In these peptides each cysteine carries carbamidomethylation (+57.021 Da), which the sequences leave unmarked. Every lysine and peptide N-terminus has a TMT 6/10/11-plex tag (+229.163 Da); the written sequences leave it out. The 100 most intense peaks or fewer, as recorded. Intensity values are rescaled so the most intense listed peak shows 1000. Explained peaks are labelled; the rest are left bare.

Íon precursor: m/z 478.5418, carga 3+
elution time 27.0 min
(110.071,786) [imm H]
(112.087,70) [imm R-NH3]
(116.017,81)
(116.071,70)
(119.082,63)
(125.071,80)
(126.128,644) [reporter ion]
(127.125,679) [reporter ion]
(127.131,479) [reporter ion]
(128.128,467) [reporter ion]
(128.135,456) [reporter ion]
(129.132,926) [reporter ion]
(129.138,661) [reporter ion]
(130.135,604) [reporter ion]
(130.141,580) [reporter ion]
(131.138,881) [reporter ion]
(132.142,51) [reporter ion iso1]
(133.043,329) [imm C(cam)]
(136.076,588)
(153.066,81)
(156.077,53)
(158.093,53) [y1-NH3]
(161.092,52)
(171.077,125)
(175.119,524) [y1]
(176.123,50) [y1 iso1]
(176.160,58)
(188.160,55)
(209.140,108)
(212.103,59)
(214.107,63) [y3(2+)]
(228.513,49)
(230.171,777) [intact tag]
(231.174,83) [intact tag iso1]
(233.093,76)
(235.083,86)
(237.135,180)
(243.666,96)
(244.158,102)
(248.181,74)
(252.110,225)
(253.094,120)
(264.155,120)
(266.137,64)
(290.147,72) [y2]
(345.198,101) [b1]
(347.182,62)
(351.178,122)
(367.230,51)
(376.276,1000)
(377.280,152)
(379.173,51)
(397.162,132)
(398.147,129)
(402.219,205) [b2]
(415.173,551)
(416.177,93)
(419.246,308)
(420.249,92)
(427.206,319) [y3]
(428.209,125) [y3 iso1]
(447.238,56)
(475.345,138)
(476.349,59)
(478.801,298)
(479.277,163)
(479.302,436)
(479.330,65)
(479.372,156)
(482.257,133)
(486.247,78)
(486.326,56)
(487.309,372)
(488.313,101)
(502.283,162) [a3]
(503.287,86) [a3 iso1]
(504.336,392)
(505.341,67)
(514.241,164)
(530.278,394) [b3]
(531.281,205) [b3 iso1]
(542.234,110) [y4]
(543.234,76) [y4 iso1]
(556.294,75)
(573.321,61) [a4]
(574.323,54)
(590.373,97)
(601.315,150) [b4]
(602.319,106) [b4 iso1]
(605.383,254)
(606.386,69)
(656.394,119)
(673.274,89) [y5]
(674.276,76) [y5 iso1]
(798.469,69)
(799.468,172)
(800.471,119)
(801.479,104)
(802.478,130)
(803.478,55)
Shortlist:
- DGQACMDHDR - 99%
Modified residues: only the fixed ones | Elemental formula: C52[13C]4H89N18[15N]O21S2 | Precursor mass error: +0.7 ppm | Intensity explained: 55% | Bonds covered: 9 of 9 | From protein: Leucine--tRNA ligase, cytoplasmic (CDC60, P26637) | Species: Saccharomyces cerevisiae | Order taken from the database: none

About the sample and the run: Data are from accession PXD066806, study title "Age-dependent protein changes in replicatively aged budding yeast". organism=Saccharomyces cerevisiae. Experimental condition: strain: BY4743 (diploid); material: isolated nuclei. Proteins were cut into peptides with trypsin. Instrument | Q Exactive.